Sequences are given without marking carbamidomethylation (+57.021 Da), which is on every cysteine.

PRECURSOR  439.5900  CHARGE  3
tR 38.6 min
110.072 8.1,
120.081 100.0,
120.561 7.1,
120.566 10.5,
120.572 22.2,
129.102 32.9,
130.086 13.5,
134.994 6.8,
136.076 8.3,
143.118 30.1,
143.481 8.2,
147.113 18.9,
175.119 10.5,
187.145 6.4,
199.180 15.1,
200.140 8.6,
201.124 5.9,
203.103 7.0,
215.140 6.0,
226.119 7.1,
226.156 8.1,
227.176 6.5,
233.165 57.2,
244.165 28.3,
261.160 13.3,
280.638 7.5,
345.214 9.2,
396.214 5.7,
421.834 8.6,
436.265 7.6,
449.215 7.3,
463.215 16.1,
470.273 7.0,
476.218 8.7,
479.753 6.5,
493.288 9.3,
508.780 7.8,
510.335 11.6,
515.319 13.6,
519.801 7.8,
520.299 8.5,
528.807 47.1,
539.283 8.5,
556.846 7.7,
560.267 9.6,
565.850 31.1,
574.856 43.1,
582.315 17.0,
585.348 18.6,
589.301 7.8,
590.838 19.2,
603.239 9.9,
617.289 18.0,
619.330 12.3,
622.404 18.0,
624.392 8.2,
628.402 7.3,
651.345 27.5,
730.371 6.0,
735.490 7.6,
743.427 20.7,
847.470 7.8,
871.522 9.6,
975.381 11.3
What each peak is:
147.113,y1
244.165,y2
345.214,y3
515.319,y5
628.402,y6
743.427,y7
871.522,y8
436.265,y8(2+)
493.288,y9(2+)
528.807,y10(2+)
585.348,y11(2+)
261.160,b2
129.102,y1-18
130.086,y1-17
226.156,y2-18
519.801,y10-18(2+)
233.165,a2
187.145,internal LT-28
215.140,internal LT
120.081,Imm-F
520.299,y10-18(2+) iso1
Sequences that fit:
1) FLANKDLGLTPK [0.99]
Mass error: -1.4 ppm | Bonds covered: 10 of 11

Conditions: Cleaved with trypsin. The instrument was Orbitrap Ascend.